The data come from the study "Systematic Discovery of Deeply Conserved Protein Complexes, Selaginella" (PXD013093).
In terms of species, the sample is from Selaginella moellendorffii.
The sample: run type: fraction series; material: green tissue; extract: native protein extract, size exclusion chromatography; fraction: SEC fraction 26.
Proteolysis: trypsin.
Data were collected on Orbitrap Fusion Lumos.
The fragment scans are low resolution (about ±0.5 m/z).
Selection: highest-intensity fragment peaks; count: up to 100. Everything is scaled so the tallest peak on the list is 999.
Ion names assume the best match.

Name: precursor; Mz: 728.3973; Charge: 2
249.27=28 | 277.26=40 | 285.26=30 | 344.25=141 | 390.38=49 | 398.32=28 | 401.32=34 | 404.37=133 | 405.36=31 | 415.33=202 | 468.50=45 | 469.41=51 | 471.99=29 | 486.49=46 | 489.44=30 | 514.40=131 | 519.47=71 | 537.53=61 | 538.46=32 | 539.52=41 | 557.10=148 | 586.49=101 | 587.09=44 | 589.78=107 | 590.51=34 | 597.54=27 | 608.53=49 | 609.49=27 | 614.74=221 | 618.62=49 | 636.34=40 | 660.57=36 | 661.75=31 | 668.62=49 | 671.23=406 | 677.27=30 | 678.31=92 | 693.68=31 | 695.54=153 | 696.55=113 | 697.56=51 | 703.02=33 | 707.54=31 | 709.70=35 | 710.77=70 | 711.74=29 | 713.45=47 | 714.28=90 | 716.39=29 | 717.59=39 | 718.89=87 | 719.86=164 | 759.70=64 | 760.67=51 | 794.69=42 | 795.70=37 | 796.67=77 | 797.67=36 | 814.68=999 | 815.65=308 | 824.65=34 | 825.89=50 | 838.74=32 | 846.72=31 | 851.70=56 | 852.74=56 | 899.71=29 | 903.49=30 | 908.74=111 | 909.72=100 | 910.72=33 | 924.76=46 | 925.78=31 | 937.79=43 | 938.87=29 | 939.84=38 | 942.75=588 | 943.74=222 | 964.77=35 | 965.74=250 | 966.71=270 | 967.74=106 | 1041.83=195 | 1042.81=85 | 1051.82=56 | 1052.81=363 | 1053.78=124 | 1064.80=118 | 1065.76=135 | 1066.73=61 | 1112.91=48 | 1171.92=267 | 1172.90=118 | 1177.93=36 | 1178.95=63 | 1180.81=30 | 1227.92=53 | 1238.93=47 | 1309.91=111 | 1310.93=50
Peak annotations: 404.37 -> y3 | 519.47 -> y4 | 618.62 -> y5 | 717.59 -> y6 | 814.68 -> y7 | 942.75 -> y8 | 471.99 -> y8^2 | 1041.83 -> y9 | 1112.91 -> y10 | 557.10 -> y10^2 | 1227.92 -> y11 | 614.74 -> y11^2 | 671.23 -> y12^2 | 344.25 -> b3 | 415.33 -> b4 | 514.40 -> b5 | 838.74 -> b8 | 937.79 -> b9 | 1052.81 -> b10 | 1238.93 -> b11 | 1309.91 -> b12 | 796.67 -> y7-18 | 924.76 -> y8-18 | 486.49 -> a5 | 719.86 -> parent-18^2 | 405.36 -> y3+i | 815.65 -> y7+i | 938.87 -> b9+i | 943.74 -> y8+i | 1042.81 -> y9+i | 1053.78 -> b10+i | 1310.93 -> b12+i
Putative peptide: DLDAVKPVVDWAK
Probability correct: 0.99
Modifications: none | Precursor mass error: +2.1 ppm | Share of listed intensity explained: 55%